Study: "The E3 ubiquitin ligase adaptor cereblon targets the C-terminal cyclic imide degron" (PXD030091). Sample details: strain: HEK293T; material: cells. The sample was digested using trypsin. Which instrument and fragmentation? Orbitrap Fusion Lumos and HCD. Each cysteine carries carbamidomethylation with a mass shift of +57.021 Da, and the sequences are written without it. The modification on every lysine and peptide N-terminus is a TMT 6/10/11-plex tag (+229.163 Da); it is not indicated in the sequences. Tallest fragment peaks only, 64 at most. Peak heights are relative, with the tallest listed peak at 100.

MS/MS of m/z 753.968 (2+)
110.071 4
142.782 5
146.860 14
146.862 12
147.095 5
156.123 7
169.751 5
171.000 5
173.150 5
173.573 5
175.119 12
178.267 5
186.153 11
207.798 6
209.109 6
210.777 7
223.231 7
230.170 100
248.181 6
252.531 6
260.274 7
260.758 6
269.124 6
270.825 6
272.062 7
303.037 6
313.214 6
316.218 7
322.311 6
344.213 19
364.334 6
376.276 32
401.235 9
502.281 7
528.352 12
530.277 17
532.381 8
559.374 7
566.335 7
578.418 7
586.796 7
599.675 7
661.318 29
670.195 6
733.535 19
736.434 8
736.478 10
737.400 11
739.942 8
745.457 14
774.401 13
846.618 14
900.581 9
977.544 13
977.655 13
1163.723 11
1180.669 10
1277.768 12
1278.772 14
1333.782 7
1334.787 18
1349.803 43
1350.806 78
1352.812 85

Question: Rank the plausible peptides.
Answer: NGEMIKK
ID confidence: confident, 99%

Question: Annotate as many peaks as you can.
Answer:
230.170,intact tag
316.218,a1
344.213,b1
376.276,y1
401.235,b2
502.281,a3
530.277,b3
566.335,b6++
661.318,b4
733.535,y2
745.457,prec-NH3++
774.401,b5
846.618,y3
977.655,y4
1163.723,y6

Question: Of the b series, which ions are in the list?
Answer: b1, b2, b3, b4, b5 and b6.